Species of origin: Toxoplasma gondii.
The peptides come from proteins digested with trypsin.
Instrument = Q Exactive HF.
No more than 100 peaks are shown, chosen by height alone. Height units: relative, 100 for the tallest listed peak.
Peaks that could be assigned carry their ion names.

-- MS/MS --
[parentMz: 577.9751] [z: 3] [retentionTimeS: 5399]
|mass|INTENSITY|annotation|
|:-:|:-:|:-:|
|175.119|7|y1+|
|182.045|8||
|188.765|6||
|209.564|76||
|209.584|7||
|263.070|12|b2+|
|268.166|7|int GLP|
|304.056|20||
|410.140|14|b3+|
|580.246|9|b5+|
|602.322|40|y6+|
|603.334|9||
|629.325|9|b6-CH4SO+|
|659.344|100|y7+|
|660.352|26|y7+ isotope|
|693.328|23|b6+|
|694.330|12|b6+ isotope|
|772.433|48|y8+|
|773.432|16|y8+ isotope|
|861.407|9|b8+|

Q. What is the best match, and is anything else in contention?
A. DM[Oxidation]FIGLPAVIGGAGIER
Probability correct: 99%

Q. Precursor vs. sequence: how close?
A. Error +0.5 ppm vs. calculated m/z 577.9748.

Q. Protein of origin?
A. L-lactate dehydrogenase (LDH1, A0A125YWC9), residues 280 to 296.

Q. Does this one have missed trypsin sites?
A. Missed sites: 0.